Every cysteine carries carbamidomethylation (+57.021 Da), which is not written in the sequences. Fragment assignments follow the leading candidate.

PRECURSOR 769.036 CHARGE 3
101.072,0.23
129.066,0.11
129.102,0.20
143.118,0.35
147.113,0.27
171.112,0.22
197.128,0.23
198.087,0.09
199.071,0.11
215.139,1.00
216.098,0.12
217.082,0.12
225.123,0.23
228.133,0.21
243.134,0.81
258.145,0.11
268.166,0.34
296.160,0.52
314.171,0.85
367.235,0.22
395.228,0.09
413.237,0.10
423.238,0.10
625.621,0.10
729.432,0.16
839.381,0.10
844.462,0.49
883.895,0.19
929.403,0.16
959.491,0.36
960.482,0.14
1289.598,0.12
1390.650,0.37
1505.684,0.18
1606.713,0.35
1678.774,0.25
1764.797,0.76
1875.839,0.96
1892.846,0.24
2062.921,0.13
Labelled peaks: [(215.14, "a2"), (1875.84, "y17-NH3"), (314.17, "b3"), (243.13, "b2"), (1764.80, "y16"), (296.16, "b3-H2O"), (844.46, "y7"), (1390.65, "y12"), (959.49, "y8"), (143.12, "internal AV-CO"), (1606.71, "y14"), (147.11, "y1"), (1892.85, "y17"), (101.07, "Q immonium"), (225.12, "b2-H2O"), (171.11, "internal AV"), (228.13, "internal VQ"), (129.10, "y1-H2O"), (1505.68, "y13"), (729.43, "y6"), (217.08, "internal TD"), (1289.60, "y11"), (216.10, "internal QS"), (258.15, "y2-NH3"), (199.07, "internal TD-H2O"), (413.24, "b4"), (839.38, "y15++"), (395.23, "b4-H2O"), (198.09, "internal QS-H2O")]
Proposed sequence: ELAVQSATDTNTDN(deam)DRANLQK 98%
Modified residues: deamidation on N14 | Elemental formula: C92H153N29O40 | Calculated monoisotopic mass: 2304.0830 Da | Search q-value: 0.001 | Precursor neutral mass: 2304.086 Da

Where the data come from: Proteolysis was carried out with trypsin. Instrument used: Q Exactive. The peak lists were processed by MaxQuant, which moves fragments of known charge to their 1+ m/z.